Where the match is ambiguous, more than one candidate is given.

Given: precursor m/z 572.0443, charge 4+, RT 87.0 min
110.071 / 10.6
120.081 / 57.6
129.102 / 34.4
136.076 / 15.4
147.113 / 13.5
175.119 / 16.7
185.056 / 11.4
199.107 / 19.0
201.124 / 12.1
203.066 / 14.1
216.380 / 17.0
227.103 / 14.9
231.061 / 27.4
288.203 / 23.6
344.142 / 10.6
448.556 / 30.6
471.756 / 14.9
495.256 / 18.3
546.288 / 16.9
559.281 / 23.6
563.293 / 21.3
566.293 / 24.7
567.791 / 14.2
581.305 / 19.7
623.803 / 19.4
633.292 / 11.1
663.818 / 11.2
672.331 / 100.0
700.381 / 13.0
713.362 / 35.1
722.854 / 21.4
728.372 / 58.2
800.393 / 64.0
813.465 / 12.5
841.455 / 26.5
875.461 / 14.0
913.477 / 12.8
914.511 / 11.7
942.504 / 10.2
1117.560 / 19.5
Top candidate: ERPPTFLTPEGNASNKEELR (very strong)
Mods: none
Elemental formula: C98H157N29O34
Theoretical neutral mass: 2284.1448 Da
Error: +1.5 ppm
Bonds covered: 10 of 19
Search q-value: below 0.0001
Taxon: Homo sapiens
Observed mass: 2284.148 Da
Order not shown by the fragments: E1-T5, G11-A13, S14-K16
Assignments:
110.071 / 10.6 unassigned
120.081 / 57.6 immonium F
129.102 / 34.4 unassigned
136.076 / 15.4 unassigned
147.113 / 13.5 unassigned
175.119 / 16.7 y1+
185.056 / 11.4 unassigned
199.107 / 19.0 int(PT)
201.124 / 12.1 unassigned
203.066 / 14.1 unassigned
216.380 / 17.0 unassigned
227.103 / 14.9 int(PE)
231.061 / 27.4 unassigned
288.203 / 23.6 y2+
344.142 / 10.6 unassigned
448.556 / 30.6 y12+++
471.756 / 14.9 b8++
495.256 / 18.3 unassigned
546.288 / 16.9 y4+
559.281 / 23.6 y10++
563.293 / 21.3 b5-H2O+
566.293 / 24.7 unassigned
567.791 / 14.2 precursor-NH3++++
581.305 / 19.7 b5+
623.803 / 19.4 y11++
633.292 / 11.1 unassigned
663.818 / 11.2 y12-NH3++
672.331 / 100.0 y12++
700.381 / 13.0 a6+
713.362 / 35.1 unassigned
722.854 / 21.4 y13++
728.372 / 58.2 b6+
800.393 / 64.0 unassigned
813.465 / 12.5 a7+
841.455 / 26.5 b7+
875.461 / 14.0 y7+
913.477 / 12.8 unassigned
914.511 / 11.7 a8+
942.504 / 10.2 b8+
1117.560 / 19.5 y10+

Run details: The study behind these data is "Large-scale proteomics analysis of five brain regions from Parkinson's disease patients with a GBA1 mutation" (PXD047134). Sample origin: Homo sapiens. The sample: material: brain tissue; clinical group: idiopathic Parkinson's disease. Peptides were produced with trypsin as the protease. These are HCD spectra acquired on Q Exactive HF.